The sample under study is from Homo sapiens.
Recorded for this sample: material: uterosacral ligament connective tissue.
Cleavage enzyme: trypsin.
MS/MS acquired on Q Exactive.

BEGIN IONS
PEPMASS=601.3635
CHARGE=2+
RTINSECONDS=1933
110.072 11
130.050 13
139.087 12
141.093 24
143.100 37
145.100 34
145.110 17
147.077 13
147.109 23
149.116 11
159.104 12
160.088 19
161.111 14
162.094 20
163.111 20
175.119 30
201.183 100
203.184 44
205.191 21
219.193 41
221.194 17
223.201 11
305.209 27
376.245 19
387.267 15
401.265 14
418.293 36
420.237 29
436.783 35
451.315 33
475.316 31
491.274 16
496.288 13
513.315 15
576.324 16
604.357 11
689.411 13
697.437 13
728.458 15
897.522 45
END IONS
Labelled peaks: y(1) (175.119); b(1) (376.245); b(3) (576.324); y(4) (513.315); y(4)-NH3 (496.288); y(6) (697.437); b(4) (689.411)
Interpretation: [iTRAQ8plex]-AEALPLQR
Posterior probability: 0.90
Modified residues: an iTRAQ 8-plex tag on the N-terminus
Elemental formula: C46[13C]7H92N15[15N]O15
Calculated monoisotopic mass: 1200.7133 Da
Protein's organism: Homo sapiens